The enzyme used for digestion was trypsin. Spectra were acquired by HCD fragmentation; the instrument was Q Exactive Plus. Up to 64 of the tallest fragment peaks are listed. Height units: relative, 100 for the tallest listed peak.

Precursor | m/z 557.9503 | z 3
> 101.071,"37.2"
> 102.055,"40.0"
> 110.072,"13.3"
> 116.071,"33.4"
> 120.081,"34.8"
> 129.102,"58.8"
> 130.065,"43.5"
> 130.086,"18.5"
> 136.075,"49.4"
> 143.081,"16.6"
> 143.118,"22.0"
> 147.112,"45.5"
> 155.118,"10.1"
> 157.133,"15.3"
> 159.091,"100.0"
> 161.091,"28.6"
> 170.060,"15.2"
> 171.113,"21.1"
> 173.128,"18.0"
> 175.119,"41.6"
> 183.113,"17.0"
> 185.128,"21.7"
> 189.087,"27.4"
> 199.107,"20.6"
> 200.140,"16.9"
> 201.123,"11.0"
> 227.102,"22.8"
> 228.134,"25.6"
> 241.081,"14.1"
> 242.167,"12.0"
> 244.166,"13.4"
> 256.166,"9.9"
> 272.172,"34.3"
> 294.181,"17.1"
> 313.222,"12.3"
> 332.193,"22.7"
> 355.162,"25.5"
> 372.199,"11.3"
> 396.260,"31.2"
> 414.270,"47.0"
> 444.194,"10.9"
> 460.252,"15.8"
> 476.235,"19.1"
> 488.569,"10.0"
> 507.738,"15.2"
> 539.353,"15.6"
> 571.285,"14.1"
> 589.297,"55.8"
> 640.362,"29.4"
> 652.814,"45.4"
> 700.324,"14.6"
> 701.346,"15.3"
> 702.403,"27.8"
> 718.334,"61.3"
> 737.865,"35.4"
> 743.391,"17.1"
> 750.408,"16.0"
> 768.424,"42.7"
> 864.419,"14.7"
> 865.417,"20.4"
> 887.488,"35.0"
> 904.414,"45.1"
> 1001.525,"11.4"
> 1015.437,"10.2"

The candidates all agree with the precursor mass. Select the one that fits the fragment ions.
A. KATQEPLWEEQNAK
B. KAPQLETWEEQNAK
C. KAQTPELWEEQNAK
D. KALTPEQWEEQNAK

Answer D: KALTPEQWEEQNAK. Matched ions (b and y): 8 for A, 8 for B, 8 for C and 12 for D.

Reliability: high, 99%
Fragment ions: 101.071 (imm(Q)), 102.055 (imm(E)), 129.102 (y1-H2O), 130.086 (y1-NH3), 147.112 (y1), 159.091 (imm(W)), 183.113 (b2-NH3), 200.140 (b2), 201.123 (y2-NH3), 256.166 (b5 2+), 313.222 (b3), 332.193 (y3), 355.162 (int. PEQ), 396.260 (b4-H2O), 414.270 (b4), 444.194 (y7-NH3 2+), 460.252 (y4), 507.738 (y8-H2O 2+), 571.285 (y5-H2O), 589.297 (y5), 640.362 (b6), 700.324 (y6-H2O), 718.334 (y6), 750.408 (b7-H2O), 768.424 (b7), 904.414 (y7), 1015.437 (y8-NH3)